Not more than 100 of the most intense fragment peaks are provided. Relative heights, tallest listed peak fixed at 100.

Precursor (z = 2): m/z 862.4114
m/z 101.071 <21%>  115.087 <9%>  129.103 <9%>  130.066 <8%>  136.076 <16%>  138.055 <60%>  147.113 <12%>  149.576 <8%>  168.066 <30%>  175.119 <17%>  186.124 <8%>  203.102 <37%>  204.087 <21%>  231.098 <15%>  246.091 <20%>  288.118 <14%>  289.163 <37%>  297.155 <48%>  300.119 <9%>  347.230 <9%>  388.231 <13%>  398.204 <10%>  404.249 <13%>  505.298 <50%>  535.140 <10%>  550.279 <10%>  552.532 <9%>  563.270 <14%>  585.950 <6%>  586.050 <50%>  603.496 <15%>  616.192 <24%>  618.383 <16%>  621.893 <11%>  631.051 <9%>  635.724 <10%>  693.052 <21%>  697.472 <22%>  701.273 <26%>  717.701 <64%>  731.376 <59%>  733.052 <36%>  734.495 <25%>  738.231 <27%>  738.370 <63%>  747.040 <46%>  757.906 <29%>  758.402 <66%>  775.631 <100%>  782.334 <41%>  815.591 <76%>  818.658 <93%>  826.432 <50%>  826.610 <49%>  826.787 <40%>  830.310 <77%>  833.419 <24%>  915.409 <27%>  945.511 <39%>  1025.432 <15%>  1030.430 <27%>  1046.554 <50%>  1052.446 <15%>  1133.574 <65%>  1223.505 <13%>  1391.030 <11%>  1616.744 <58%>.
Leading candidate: TEGSDTSTITSQQVGGR, probability 99%
Calculated mass: 1722.8020 Da
Matched intensity: 21%
Backbone bonds with an ion: 9 of 16
From protein: AAA ATPase, putative (Tb11.01.4940, Q382K0)
Residues: 101-117
Protein's organism: Trypanosoma brucei
Observed mass: 1722.808 Da
Stretches of unproven order: T1-E2, S4-T6, I9-T10, S11-Q13
Peak identities: {"101.071": "Q immonium", "175.119": "y1", "203.102": "a2", "231.098": "b2", "288.118": "b3", "289.163": "y3", "388.231": "y4", "731.376": "y7", "738.370": "y15-H2O++", "945.511": "y9", "1046.554": "y10", "1133.574": "y11"}

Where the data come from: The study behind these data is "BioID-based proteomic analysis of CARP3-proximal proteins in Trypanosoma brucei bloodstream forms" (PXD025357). Species sampled: Trypanosoma brucei. Sample conditions: material: cells; time: bloodstream form. Cleaved with trypsin. Recorded on Q Exactive. Note that fragments of known charge are reported as if singly charged.